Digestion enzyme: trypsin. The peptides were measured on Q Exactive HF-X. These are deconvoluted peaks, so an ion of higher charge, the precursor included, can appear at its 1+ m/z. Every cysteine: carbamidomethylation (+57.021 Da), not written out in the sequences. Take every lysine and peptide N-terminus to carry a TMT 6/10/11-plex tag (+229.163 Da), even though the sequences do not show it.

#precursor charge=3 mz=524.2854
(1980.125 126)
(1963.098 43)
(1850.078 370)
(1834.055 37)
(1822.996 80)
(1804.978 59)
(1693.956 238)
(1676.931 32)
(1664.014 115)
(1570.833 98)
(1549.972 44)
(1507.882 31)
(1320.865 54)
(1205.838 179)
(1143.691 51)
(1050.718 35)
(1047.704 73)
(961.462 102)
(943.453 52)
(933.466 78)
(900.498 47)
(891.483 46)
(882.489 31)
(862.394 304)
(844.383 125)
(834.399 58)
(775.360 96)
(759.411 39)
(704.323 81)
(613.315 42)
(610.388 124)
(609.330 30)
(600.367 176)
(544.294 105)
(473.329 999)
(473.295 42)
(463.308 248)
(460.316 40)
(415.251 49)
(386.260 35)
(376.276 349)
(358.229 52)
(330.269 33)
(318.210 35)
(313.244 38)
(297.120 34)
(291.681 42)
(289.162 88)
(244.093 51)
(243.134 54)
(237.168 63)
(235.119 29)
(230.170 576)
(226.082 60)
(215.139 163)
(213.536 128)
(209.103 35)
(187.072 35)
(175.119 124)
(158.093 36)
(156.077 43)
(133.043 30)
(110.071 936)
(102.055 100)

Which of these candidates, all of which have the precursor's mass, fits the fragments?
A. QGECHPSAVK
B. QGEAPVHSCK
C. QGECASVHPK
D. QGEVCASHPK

Option: C; peptide: QGECASVHPK. For the b and y ions, the match counts are 5 for A, 4 for B, 11 for C and 8 for D.

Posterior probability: 0.99
Labelled peaks:
m/z 376.276: y1+
m/z 473.329: y2+
m/z 237.168: y2++
m/z 610.388: y3+
m/z 358.229: b1+
m/z 415.251: b2+
m/z 544.294: b3+
m/z 704.323: b4+
m/z 775.360: b5+
m/z 862.394: b6+
m/z 961.462: b7+
m/z 844.383: b6-H2O+
m/z 943.453: b7-H2O+
m/z 834.399: a6+
m/z 933.466: a7+
m/z 1570.833: precursor+
m/z 187.072: int GE
m/z 235.119: int HP
m/z 102.055: immonium E
m/z 110.071: immonium H
m/z 133.043: immonium C(cam)
m/z 230.170: tag ion